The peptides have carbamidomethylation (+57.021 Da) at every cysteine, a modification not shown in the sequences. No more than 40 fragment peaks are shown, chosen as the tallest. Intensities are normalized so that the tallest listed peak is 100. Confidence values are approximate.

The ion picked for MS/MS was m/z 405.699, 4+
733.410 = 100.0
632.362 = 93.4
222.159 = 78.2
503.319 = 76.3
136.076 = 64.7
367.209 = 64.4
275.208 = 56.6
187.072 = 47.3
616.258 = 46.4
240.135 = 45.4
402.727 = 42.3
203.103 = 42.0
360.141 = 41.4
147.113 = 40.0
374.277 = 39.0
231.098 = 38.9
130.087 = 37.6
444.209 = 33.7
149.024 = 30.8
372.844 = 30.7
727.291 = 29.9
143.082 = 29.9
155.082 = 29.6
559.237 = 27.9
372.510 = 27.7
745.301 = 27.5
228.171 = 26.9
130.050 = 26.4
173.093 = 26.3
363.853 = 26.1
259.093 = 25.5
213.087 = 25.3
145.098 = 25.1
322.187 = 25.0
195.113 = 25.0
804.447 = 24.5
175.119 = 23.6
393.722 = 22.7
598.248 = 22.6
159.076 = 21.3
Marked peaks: {"y1-NH3": 130.087, "int AA": 143.082, "int AT-CO": 145.098, "y1": 147.113, "int AT-H2O": 155.082, "int EG-CO": 159.076, "int AT": 173.093, "int EG": 187.072, "int TE-CO": 203.103, "int TE-H2O": 213.087, "int VK": 228.171, "int TE": 231.098, "b2-H2O": 240.135, "int EE": 259.093, "y2": 275.208, "int TEE": 360.141, "y6²⁺": 367.209, "y3": 374.277, "y7-H2O²⁺": 393.722, "y7²⁺": 402.727, "b4": 444.209, "y4": 503.319, "b5": 559.237, "b6-H2O": 598.248, "b6": 616.258, "y5": 632.362, "b7-H2O": 727.291, "y6": 733.410, "b7": 745.301, "y7": 804.447}
Best hit: KEGEDGEAATEEVKK
Chance of being right: 0.99
Other possibilities: n/a
Mods: none
Calculated monoisotopic mass: 1618.7686 Da
Cleavages seen: 11 of 14
Species: Cajanus cajan
Precursor neutral mass: 1618.767 Da
Order not fixed by the main ion series: K1-E4

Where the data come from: The biological material was derived from Cajanus cajan. Conditions of this sample: material: leaf. Enzymatic digestion was performed using trypsin. For these measurements the instrument was Q Exactive HF.